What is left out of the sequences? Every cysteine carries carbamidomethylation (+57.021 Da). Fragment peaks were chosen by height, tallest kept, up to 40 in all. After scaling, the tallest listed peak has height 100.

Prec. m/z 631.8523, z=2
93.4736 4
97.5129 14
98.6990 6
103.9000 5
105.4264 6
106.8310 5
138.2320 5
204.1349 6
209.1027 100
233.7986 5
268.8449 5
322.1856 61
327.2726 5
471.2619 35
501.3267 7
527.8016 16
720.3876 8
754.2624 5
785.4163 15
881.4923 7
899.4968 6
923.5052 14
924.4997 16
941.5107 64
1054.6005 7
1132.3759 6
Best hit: AHIPVDEVRAR
Match confidence: probable, 90%
Matched intensity: 74%
Bond coverage: 3 of 10
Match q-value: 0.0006
Fragment annotation:
m/z 501.3267: y4
m/z 941.5107: y8
m/z 471.2619: y8++
m/z 1054.6005: y9
m/z 527.8016: y9++
m/z 209.1027: b2
m/z 322.1856: b3
m/z 923.5052: y8-H2O
m/z 924.4997: y8-NH3

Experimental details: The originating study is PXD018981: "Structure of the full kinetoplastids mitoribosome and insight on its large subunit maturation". The study covers Leishmania tarentolae and Trypanosoma cruzi cruzi. Enzyme: trypsin. Acquisition was done on Q Exactive.